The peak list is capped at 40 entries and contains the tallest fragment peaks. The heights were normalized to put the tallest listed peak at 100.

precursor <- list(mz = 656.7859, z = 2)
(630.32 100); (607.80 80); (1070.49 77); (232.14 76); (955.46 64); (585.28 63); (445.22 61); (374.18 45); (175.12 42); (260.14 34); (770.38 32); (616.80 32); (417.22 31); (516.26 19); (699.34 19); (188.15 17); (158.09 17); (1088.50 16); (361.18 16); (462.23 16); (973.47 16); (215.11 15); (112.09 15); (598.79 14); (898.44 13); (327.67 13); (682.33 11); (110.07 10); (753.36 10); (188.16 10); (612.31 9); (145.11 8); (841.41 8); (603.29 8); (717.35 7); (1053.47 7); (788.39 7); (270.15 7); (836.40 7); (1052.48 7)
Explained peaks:
ion	m/z
y(6)	630.32
prec-H3PO4^2	607.80
y(2)	232.14
y(11)-H3PO4	955.46
b(6)-H3PO4	585.28
b(4)	445.22
b(3)	374.18
y(1)	175.12
b(1)	260.14
y(8)-H3PO4	770.38
a(4)	417.22
b(5)	516.26
y(7)-H3PO4	699.34
y(1)-NH3	158.09
y(3)	361.18
y(4)	462.23
y(2)-NH3	215.11
R-NH3 immonium	112.09
y(10)-H3PO4	898.44
b(7)-H3PO4	682.33
b(8)-H3PO4	753.36
y(6)-H2O	612.31
whole tag	145.11
y(9)-H3PO4	841.41
int PAT	270.15
Proposed sequence: [iTRAQ4plex]-DGGAAS[Phospho]PATEGR (0.99)
Elemental formula: C46[13C]3H82N16[15N]O23P
Theoretical neutral mass: 1311.5578 Da
Intensity explained: 77%
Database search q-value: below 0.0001
Source protein: CLIP-associating protein 1 (Clasp1, Q80TV8)
Residues: 1215-1226
Neutral mass: 1311.557 Da

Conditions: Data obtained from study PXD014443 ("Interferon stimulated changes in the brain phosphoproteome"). organism=Mus musculus. Conditions of this sample: material: primary astrocytes; extract: singly phosphorylated peptides; fraction: 2. Proteins were digested with trypsin. Data were collected on Q Exactive.